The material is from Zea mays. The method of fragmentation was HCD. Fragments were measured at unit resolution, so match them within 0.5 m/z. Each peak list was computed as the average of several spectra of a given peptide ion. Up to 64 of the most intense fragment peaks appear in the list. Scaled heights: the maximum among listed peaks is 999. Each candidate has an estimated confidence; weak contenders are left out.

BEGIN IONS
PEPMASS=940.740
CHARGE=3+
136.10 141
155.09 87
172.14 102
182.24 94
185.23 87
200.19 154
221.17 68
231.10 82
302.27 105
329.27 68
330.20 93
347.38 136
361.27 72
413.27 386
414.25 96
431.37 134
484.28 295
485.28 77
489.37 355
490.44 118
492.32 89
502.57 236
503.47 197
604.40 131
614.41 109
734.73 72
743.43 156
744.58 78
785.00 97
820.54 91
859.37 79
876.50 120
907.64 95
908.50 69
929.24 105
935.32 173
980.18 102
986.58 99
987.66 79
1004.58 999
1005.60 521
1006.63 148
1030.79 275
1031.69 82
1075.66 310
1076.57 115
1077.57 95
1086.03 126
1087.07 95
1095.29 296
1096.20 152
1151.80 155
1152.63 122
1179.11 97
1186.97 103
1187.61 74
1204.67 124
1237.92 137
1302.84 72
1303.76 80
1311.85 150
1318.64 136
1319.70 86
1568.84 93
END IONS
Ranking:
1. QAFTALETC[+57.0215]DDSYNEAPSSEDWRK (confidence 99%)
Modified residues: carbamidomethylation on C9
Intensity explained: 61%
Residues the ladder does not order: Q1-A2, C9-D11, S12-Y13, S19-E20, W22-K24
Labelled peaks:
Y immonium	136.10
a2	172.14
b2-H2O	182.24
b2	200.19
b3-H2O	329.27
b3-NH3	330.20
b3	347.38
b4-NH3	431.37
y3	489.37
y3 13C	490.44
y4	604.40
b6-H2O	614.41
y13 2+	785.00
y6	820.54
y7	907.64
y7 13C	908.50
y16 2+	980.18
y8-H2O	986.58
y8-H2O 13C	987.66
y8	1004.58
y8 13C	1005.60
y17 2+	1030.79
y9	1075.66
y9 13C	1076.57
y18-H2O 2+	1086.03
y18 2+	1095.29
y19 2+	1151.80
y20 2+	1186.97
y10	1204.67
y21 2+	1237.92
y22-NH3 2+	1302.84
y11	1318.64
y11 13C	1319.70
y13	1568.84